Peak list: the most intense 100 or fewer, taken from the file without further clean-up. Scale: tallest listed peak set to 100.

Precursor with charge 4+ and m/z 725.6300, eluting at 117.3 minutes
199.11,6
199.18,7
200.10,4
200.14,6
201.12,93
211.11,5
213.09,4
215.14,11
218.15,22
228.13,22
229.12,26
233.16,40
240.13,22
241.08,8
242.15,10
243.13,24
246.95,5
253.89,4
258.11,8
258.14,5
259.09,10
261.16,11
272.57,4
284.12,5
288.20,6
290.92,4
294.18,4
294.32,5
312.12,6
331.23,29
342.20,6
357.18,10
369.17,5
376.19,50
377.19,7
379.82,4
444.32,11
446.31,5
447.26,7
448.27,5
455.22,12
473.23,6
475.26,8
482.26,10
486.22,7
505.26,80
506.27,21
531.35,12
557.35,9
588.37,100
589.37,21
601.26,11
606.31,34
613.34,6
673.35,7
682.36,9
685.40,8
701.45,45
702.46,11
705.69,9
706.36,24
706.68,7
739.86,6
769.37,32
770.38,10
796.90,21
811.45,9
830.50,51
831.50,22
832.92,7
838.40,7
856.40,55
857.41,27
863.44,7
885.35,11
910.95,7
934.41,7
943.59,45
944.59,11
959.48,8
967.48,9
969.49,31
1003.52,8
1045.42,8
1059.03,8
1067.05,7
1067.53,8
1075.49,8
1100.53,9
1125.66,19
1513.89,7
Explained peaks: y2 at 218.15; y3 at 331.23; y4 at 444.32; y5 at 531.35; y6 at 588.37; y7 at 701.45; y8 at 830.50; y9 at 943.59; b2 at 229.12; b3 at 357.18; b4 at 486.22; y2-H2O at 200.14; b2-H2O at 211.11; a2 at 201.12; int(LGS-H2O) at 240.13; int(LGS) at 258.14; y6 13C at 589.37; y7 13C at 702.46; y8 13C at 831.50; y9 13C at 944.59
Peptide call: DIQENDEEAVQVKEQSILELGSLLAK via the M+1 peak
How sure: 0.85
Modified residues: none
Elemental formula: C124H208N32O47
Bonds covered: 11 of 25
Protein's organism: Homo sapiens
Observed mass: 2898.491 Da (M+1 peak)

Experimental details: organism=Homo sapiens. Conditions of this sample: material: cultured cells; fraction: HILIC fraction 13. The proteins were cleaved with trypsin. Which fragmentation method? HCD.